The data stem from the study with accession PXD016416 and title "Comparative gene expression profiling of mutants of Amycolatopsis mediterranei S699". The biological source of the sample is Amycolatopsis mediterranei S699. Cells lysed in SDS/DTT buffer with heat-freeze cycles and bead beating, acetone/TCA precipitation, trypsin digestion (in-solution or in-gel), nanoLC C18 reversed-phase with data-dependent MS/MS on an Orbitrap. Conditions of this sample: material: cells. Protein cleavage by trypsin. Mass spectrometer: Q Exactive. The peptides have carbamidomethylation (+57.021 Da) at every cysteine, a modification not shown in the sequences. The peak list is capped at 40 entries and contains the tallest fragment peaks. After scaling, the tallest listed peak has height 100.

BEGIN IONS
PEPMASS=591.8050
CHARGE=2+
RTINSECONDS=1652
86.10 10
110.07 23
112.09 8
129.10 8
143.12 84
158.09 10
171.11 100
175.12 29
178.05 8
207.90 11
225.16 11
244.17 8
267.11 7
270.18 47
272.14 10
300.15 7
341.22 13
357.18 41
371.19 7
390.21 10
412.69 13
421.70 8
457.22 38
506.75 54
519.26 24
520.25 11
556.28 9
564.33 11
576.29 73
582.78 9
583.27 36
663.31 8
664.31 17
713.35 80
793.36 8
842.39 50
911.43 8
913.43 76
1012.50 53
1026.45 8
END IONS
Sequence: AVVAEHGGTWR, probability 99%
Matched intensity: 79% | Backbone bonds with an ion: 7 of 10 | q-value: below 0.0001 | Organism: Amycolatopsis mediterranei | Neutral mass: 1181.595 Da
Fragment matches: 110.07 = imm. H, 112.09 = imm. R-NH3, 143.12 = a2, 158.09 = y1-NH3, 171.11 = b2, 175.12 = y1, 267.11 = int(EH), 270.18 = b3, 300.15 = int(VAE), 341.22 = b4, 357.18 = y6++, 412.69 = y7-H2O++, 421.70 = y7++, 457.22 = y8++, 506.75 = y9++, 556.28 = y10++, 576.29 = y5, 713.35 = y6, 842.39 = y7, 913.43 = y8, 1012.50 = y9